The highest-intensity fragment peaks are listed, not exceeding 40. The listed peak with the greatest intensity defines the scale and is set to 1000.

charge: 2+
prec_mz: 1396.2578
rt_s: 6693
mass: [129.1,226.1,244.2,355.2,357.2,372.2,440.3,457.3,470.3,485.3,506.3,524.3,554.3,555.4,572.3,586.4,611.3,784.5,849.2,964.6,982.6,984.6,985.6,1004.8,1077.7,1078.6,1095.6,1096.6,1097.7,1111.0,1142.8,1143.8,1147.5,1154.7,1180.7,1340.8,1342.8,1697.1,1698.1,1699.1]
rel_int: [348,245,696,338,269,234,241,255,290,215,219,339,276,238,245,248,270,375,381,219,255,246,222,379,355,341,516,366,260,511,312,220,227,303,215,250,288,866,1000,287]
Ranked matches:
* LNSGISPDPTLPQESISASLNSLLLPK	90%
PTMs: none
Chemical formula: C123H207N31O42
Calculated mass: 2790.5015 Da
Mass error: -0.2 ppm
Share of listed intensity explained: 73%
Backbone bonds with an ion: 12 of 26
Precursor neutral mass: 2790.501 Da
Order not shown by the fragments: L1-G4, P7-D8, P9-T10, P12-E14, S15-I16, S17-A18, S19-L23, P26-K27
Assigned peaks: 244.2: y2 +PK, 357.2: y3 +L, 470.3: y4 +L, 984.6: y9, 1142.8: y11 +SA, 1342.8: y13 +SI, 1697.1: y16 +PQE, 849.2: y16++, 1004.8: y19++ +PTL, 1111.0: y21++ +PD, 372.2: b4, 485.3: b5 +I, 572.3: b6 +S, 982.6: b10, 1095.6: b11 +L, 129.1: y1-H2O, 226.1: y2-H2O, 355.2: b4-NH3, 554.3: b6-H2O, 964.6: b10-H2O, 1077.7: b11-H2O, 457.3: a5, 784.5: y7 or b8, 1096.6: b11 M+1, 1143.8: y11 M+1, 1698.1: y16 M+1

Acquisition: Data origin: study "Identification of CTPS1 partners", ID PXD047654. Species: Homo sapiens. Conditions of this sample: strain: HEK293T; material: cells; extract: GFP-Trap immunoprecipitate, on-bead tryptic digest. Protein cleavage by trypsin. Fragmentation was carried out by HCD, with Orbitrap Fusion as the instrument. Expect fragment mass errors of up to 0.5 m/z.